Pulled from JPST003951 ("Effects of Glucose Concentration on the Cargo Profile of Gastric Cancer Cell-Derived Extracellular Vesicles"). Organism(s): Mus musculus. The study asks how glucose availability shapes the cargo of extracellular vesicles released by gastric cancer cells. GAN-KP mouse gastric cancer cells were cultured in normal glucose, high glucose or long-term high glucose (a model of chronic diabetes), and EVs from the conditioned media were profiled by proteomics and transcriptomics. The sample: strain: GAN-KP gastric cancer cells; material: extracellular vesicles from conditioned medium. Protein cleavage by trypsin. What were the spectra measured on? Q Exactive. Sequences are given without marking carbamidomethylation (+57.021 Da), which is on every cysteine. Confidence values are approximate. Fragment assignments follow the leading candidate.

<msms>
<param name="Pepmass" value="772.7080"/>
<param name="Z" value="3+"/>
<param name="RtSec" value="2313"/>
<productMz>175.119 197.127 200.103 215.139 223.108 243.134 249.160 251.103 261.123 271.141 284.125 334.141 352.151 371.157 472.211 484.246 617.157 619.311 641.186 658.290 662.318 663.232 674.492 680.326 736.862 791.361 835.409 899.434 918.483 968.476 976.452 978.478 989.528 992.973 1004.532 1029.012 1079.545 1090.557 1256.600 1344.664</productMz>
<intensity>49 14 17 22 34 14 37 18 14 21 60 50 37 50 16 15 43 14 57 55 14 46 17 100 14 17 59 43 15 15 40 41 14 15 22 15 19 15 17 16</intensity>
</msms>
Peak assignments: 175.12 [y1], 261.12 [b2], 284.13 [internal PAD], 371.16 [internal PADS], 472.21 [y3], 658.29 [y4], 835.41 [y13(2+)], 899.43 [y6], 992.97 [y16(2+)], 1256.60 [y9]
ID: YPADSLPTSKEDLQLWCHR, high, 90%
Calculated mass: 2315.1005 Da | Error: +0.7 ppm | Protein match: Lysocardiolipin acyltransferase 1 (Lclat1, Q3UN02) | Species: Mus musculus